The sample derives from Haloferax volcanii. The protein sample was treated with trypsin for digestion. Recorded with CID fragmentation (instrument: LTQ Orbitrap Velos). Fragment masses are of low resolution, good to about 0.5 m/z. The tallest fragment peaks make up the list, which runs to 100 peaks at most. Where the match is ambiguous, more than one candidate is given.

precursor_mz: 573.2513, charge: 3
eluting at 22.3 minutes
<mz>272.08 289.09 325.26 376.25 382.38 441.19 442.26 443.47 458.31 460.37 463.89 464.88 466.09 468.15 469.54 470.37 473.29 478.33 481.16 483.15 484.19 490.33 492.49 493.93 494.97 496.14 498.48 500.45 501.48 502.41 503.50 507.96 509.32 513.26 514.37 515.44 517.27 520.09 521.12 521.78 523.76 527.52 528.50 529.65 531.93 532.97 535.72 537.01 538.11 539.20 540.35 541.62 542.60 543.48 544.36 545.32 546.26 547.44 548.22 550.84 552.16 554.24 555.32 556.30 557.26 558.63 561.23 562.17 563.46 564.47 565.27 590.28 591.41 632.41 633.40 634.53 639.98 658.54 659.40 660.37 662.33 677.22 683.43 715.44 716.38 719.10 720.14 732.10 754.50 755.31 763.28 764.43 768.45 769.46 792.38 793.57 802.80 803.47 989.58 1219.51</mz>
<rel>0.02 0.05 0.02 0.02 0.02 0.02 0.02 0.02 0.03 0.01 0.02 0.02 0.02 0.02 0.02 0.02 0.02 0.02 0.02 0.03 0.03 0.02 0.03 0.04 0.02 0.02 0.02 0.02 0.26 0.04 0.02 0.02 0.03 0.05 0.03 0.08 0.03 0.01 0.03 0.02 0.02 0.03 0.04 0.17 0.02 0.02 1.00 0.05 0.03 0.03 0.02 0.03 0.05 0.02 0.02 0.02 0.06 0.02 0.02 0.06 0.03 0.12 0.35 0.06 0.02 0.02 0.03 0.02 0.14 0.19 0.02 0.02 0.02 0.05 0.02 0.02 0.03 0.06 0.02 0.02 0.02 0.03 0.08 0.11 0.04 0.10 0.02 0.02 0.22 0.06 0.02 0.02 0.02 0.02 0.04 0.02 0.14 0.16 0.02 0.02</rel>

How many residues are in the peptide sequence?
Residue count: 16.

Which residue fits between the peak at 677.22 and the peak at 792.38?
The spacing of 115.16 matches aspartate (D), whose residue mass is 115.03.

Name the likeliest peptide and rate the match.
#1 IPAASGEHYDTGDDNR (very strong)

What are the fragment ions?
y2: 289.09
b9(2+): 463.89
y15-H2O(3+): 529.65
y15(3+): 535.72
y11(2+): 639.98
y6: 677.22
y12(2+): 683.43
b14(2+): 715.44
y13(2+): 719.10
y14(2+): 754.50
y7: 792.38
y7 iso1: 793.57
y15(2+): 802.80

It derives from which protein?
ABC transporter permease (FQA18_13385, A0A6C0USN4), residues 352 to 367 (shared; other genes: 1).

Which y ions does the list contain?
y2, y6, y7, y11, y12, y13, y14 and y15.